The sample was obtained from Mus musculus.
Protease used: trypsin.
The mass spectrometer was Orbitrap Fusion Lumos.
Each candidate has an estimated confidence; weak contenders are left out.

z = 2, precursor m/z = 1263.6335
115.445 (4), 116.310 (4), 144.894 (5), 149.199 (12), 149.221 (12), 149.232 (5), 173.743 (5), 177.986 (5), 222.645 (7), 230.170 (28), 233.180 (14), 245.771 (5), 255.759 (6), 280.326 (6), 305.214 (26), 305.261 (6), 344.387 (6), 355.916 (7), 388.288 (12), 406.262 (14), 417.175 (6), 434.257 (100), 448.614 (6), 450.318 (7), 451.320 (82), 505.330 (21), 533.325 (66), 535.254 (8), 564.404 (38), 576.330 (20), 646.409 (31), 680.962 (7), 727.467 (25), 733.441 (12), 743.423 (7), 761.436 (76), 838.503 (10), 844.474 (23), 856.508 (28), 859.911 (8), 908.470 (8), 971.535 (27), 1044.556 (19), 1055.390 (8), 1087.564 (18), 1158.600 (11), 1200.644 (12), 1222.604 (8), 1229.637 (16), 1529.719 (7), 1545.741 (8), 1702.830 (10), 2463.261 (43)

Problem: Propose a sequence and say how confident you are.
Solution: (tmtpro)-EVLDM(ox)AENAFDDEYLK(tmtpro)
Reliability: confident
Next best: none found

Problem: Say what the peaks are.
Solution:
| m/z | ion |
|---|---|
| 305.214 | cleaved tag |
| 406.262 | a1 |
| 434.257 | b1 |
| 451.320 | y1 |
| 505.330 | a2 |
| 533.325 | b2 |
| 564.404 | y2 |
| 646.409 | b3 |
| 727.467 | y3 |
| 733.441 | a4 |
| 743.423 | b4-H2O |
| 761.436 | b4 |
| 838.503 | y4-H2O |
| 844.474 | b5-CH4SO |
| 856.508 | y4 |
| 908.470 | b5 |
| 971.535 | y5 |
| 1044.556 | b7-CH4SO |
| 1158.600 | b8-CH4SO |
| 1222.604 | b8 |
| 1229.637 | b9-CH4SO |